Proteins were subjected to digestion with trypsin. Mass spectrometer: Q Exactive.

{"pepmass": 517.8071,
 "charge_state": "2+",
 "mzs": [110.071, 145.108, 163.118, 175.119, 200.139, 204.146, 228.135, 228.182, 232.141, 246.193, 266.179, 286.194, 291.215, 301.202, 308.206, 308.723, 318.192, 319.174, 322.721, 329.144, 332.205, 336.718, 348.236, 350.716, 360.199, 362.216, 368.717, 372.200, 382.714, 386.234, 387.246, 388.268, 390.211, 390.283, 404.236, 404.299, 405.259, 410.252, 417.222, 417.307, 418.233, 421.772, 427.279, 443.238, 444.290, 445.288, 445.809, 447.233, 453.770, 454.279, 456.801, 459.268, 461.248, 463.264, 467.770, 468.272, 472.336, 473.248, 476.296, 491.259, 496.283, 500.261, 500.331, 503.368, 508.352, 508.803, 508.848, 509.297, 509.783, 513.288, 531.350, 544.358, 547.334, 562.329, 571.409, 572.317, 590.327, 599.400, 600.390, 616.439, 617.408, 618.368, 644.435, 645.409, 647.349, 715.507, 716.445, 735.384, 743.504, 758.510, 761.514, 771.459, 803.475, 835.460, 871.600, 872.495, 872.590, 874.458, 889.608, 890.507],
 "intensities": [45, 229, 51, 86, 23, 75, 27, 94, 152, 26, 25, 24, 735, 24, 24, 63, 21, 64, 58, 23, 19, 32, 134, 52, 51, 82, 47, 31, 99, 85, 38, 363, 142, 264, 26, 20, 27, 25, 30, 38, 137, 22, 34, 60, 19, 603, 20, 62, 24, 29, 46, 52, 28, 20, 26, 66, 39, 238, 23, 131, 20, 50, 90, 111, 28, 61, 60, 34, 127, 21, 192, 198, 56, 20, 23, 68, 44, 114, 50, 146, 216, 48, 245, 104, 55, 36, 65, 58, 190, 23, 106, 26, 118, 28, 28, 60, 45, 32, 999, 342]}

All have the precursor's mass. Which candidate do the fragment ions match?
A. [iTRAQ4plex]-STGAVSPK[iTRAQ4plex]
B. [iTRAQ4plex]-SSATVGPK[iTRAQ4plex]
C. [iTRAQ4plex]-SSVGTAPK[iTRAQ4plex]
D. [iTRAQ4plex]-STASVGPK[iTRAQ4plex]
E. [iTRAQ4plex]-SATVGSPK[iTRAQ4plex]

B = [iTRAQ4plex]-SSATVGPK[iTRAQ4plex].

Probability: 99%
Ions assigned:
| m/z | ion |
|---|---|
| 291.215 | y1 |
| 388.268 | y2 |
| 445.288 | y3 |
| 544.358 | y4 |
| 645.409 | y5 |
| 716.445 | y6 |
| 803.475 | y7 |
| 232.141 | b1 |
| 319.174 | b2 |
| 390.211 | b3 |
| 491.259 | b4 |
| 590.327 | b5 |
| 647.349 | b6 |
| 427.279 | y3-H2O |
| 372.200 | b3-H2O |
| 473.248 | b4-H2O |
| 572.317 | b5-H2O |
| 204.146 | a1 |
| 362.216 | a3 |
| 463.264 | a4 |
| 562.329 | a5 |
| 508.803 | precursor-H2O(2+) |
| 509.297 | precursor-NH3(2+) |
| 145.108 | intact tag |